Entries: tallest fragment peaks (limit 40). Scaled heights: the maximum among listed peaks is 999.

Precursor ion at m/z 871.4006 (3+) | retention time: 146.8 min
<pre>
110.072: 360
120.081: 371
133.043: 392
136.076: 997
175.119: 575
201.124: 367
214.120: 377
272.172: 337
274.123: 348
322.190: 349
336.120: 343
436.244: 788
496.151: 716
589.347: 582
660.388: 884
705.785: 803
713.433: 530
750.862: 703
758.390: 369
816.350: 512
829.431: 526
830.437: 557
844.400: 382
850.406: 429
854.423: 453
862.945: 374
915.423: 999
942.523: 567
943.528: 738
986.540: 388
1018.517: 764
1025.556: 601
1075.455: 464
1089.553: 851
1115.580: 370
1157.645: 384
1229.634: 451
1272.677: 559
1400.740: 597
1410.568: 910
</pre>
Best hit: EGVHYTEVC(+57.02)GYDIAM(+15.99)PNAGPLFR
P(correct): 99%
Mods: carbamidomethylation on C9 and oxidation on M15
Monoisotopic mass: 2611.1835 Da
Precursor error: -1.4 ppm
Share of listed intensity explained: 56%
Cleavages seen: 11 of 22
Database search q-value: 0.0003
Protein's organism: Gallus gallus
Observed mass: 2611.180 Da
Residues the ladder does not order: E1-E7, G10-D12, P16-N17, G19-L21
Assignments:
<pre>
110.072: 360 (imm H)
120.081: 371 (imm F)
133.043: 392 (imm C(cam))
136.076: 997 (imm Y)
175.119: 575 (y1)
201.124: 367 (?)
214.120: 377 (?)
272.172: 337 (?)
274.123: 348 (?)
322.190: 349 (y2)
336.120: 343 (int GYD)
436.244: 788 (y8^2)
496.151: 716 (int C(+57.02)GYD)
589.347: 582 (y5)
660.388: 884 (y6)
705.785: 803 (b12^2)
713.433: 530 (?)
750.862: 703 (?)
758.390: 369 (?)
816.350: 512 (b7)
829.431: 526 (?)
830.437: 557 (?)
844.400: 382 (?)
850.406: 429 (?)
854.423: 453 (?)
862.945: 374 (?)
915.423: 999 (b8)
942.523: 567 (?)
943.528: 738 (?)
986.540: 388 (?)
1018.517: 764 (y9)
1025.556: 601 (y10-CH4SO)
1075.455: 464 (b9)
1089.553: 851 (y10)
1115.580: 370 (?)
1157.645: 384 (?)
1229.634: 451 (?)
1272.677: 559 (?)
1400.740: 597 (?)
1410.568: 910 (b12)
</pre>

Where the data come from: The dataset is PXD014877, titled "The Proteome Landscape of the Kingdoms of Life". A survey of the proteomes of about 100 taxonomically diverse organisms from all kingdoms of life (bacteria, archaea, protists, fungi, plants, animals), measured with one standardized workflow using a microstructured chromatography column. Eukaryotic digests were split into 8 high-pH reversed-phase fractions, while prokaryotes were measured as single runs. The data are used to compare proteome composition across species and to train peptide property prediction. The proteins were cleaved with trypsin. Instrument and fragmentation method: Q Exactive, HCD.